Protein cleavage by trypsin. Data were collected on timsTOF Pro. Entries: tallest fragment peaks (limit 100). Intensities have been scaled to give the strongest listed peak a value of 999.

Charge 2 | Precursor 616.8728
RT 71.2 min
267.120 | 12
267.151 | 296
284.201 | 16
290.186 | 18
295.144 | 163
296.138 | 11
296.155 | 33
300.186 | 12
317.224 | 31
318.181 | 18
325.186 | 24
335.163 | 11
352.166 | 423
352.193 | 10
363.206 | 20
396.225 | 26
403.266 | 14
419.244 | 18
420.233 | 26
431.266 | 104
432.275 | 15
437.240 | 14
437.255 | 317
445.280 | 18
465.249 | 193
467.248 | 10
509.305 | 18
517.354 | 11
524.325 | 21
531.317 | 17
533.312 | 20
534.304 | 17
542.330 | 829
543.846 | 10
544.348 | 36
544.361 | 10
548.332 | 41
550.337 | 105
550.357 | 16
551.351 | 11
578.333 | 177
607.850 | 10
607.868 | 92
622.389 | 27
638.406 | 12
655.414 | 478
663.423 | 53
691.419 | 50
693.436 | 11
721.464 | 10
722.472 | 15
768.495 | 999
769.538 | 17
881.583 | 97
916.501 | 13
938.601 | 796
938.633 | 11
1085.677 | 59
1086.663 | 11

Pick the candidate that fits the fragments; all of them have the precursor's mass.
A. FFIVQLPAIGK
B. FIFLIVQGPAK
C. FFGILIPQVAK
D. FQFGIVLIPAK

C. b and y ions matched in the spectrum: 4 for A, 1 for B, 12 for C and 1 for D.

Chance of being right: 99%
Fragment annotation:
ion	m/z
a2	267.15
b2	295.14
internal FGI	318.18
internal PQV	325.19
b3	352.17
internal PQVA	396.23
internal FGIL	431.27
a4	437.26
y4	445.28
b4	465.25
y5	542.33
a5	550.34
b5	578.33
p-H2O^2	607.87
y6	655.41
a6	663.42
b6	691.42
y7	768.50
y8	881.58
y9	938.60
y10	1085.68